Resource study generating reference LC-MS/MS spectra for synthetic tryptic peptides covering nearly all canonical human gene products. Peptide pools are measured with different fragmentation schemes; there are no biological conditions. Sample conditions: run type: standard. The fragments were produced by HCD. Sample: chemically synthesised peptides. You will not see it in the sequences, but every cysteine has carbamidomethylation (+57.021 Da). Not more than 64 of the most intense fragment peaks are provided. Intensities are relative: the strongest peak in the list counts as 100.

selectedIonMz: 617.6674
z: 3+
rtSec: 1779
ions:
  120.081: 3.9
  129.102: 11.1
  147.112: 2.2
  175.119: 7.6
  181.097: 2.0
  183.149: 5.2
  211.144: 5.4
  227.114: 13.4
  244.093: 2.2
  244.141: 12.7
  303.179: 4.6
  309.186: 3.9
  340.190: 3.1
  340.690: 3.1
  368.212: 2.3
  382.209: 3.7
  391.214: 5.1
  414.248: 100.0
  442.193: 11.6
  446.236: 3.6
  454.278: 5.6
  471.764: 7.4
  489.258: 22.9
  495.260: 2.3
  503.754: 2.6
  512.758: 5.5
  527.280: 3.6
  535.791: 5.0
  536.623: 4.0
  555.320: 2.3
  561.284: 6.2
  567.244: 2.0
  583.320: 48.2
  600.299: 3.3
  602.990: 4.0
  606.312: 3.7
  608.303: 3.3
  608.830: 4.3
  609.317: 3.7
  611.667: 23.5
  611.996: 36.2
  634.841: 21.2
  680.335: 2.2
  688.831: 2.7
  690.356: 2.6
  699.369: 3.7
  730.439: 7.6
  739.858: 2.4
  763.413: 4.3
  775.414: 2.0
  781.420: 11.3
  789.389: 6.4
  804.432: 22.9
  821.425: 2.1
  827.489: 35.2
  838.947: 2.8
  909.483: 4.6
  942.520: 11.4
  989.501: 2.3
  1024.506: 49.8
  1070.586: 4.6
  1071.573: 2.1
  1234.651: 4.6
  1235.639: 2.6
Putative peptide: SRPLEPTQDPLKWQR [high]
Modifications: none
Theoretical neutral mass: 1849.9799 Da
Error: +0.3 ppm
Matched intensity: 88%
Precursor neutral mass: 1849.980 Da
Fragment matches: {"y1 +R": 175.119, "y2 +Q": 303.179, "y3 +W": 489.258, "y5 +LK": 730.439, "y6 +P": 827.489, "y6 2+": 414.248, "y7 +D": 942.520, "y7 2+": 471.764, "y8 +Q": 1070.586, "y8 2+": 535.791, "y10 2+ +PT": 634.841, "y11 2+ +E": 699.369, "y13 2+ +PL": 804.432, "y13 3+": 536.623, "b2 +SR": 244.141, "b4 +PL": 454.278, "b5 +E": 583.320, "b6 2+ +P": 340.690, "b7 +T": 781.420, "b7 2+": 391.214, "b8 +Q": 909.483, "b9 +D": 1024.506, "b9 2+": 512.758, "b10 2+ +P": 561.284, "b11 +L": 1234.651, "b14 2+ +KWQ": 838.947, "y8-NH3 2+": 527.280, "y11-H2O 2+": 690.356, "b2-NH3": 227.114, "b7-H2O": 763.413, "b7-H2O 2+": 382.209, "b8-H2O 2+": 446.236, "b9-H2O 2+": 503.754, "b11-NH3 2+": 609.317, "parent-H2O 3+": 611.667, "parent-NH3 3+": 611.996, "PL-CO internal": 183.149, "PL internal": 211.144, "QD internal": 244.093, "PLE internal": 340.190, "PTQD internal": 442.193}